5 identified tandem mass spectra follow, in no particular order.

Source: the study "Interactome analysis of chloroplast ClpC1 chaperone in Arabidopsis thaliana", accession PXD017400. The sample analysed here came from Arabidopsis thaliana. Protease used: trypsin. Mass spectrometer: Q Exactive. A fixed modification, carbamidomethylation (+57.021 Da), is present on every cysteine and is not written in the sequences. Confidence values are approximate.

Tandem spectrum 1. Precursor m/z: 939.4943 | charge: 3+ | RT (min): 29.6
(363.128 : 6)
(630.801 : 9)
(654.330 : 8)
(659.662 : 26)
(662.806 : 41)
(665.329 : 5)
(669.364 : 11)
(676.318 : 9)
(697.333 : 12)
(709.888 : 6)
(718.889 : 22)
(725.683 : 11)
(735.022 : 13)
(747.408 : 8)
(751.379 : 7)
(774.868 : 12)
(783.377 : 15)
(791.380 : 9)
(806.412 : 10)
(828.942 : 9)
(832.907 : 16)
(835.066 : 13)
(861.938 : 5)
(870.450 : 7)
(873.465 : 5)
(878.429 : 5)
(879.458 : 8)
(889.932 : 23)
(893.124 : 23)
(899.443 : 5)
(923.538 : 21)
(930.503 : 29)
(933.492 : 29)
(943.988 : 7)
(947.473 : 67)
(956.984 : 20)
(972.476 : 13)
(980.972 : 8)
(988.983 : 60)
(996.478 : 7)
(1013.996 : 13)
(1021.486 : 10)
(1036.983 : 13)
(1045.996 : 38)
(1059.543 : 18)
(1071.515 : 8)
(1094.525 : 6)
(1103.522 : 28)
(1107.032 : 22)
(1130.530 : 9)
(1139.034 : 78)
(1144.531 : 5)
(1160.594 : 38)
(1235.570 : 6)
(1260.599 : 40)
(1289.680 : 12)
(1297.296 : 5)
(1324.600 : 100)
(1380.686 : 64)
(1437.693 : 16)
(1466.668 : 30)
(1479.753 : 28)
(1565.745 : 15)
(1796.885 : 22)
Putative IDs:
* HTVSKLIGSPPGYVGYTEGGQLTEAVR: 90%
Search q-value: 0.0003
Residues whose order the peaks leave open: H1-T2, V3-S9, P11-Y13, G19-R27
Matched peaks:
947.473 → y18++
1380.686 → y13
1160.594 → y11
930.503 → y9
933.492 → prec-H2O+++
1479.753 → y14
889.932 → y17-H2O++
1796.885 → y17
923.538 → b9
1059.543 → y10
1289.680 → y25++
669.364 → b13++
828.942 → b16++
747.408 → b15++
879.458 → b17++
943.988 → b18++
870.450 → b17-H2O++
709.888 → b14-H2O++

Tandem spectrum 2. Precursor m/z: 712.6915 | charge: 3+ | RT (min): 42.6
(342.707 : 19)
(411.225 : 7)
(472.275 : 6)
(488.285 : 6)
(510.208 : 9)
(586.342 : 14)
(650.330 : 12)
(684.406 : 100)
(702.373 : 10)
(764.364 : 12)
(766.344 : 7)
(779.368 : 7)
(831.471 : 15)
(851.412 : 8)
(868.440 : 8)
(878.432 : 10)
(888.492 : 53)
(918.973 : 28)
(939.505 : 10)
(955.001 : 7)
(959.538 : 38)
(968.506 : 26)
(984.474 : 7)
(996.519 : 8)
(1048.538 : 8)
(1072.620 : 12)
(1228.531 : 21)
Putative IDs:
* GLEECMSTGVLAGFPVVDVR: 90%
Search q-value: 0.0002
Residues whose order the peaks leave open: G1-G9, P15-V16, V17-R20
Matched peaks:
684.406 → y6
888.492 → y8
959.538 → y9
342.707 → y6++
831.471 → y7
586.342 → y11++
1072.620 → y10
411.225 → internal-PVVD
488.285 → y4

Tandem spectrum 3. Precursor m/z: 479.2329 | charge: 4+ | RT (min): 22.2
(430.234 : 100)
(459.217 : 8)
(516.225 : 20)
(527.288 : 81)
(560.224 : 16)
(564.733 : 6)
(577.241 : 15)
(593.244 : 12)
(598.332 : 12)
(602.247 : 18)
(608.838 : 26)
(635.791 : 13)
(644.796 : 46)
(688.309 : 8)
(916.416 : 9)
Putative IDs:
* HGSYDKLDDDGLAPPGTR: 90%
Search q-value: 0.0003
Residues whose order the peaks leave open: H1-K6, L7-D8, D10-G11, P15-R18
Matched peaks:
430.234 → y4
527.288 → y5
516.225 → b9++
602.247 → b11++
598.332 → y6
593.244 → b11-H2O++
916.416 → b8
688.309 → b6
564.733 → b10-H2O++

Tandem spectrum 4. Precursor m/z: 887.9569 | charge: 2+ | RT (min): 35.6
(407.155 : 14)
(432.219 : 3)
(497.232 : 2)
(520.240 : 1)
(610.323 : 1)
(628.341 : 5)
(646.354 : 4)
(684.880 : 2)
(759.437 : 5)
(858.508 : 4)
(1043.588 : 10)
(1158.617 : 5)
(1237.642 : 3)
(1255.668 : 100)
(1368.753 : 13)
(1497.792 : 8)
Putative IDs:
* NYELPDGQVITIGAER: 99%
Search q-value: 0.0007
Residues whose order the peaks leave open: N1-Y2, G7-Q8, T11-I12, G13-R16
Matched peaks:
1255.668 → y12
407.155 → b3
1368.753 → y13
1043.588 → y10
1497.792 → y14
759.437 → y7
628.341 → y12++
1158.617 → y11
646.354 → y6
858.508 → y8
432.219 → y4
684.880 → y13++
520.240 → b4
610.323 → internal-PDGQVI

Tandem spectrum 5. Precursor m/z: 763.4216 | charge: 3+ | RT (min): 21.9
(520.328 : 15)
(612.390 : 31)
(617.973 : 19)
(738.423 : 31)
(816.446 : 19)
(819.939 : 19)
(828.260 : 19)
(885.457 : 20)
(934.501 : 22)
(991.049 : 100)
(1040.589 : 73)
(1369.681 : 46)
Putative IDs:
* AHVIVMGATNRPNSIDPALRR: 90%
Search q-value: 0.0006
Residues whose order the peaks leave open: A1-H2, M6-D16, P17-R21
Matched peaks:
991.049 → y18++
1040.589 → y19++
612.390 → y5
934.501 → y17++
520.328 → b5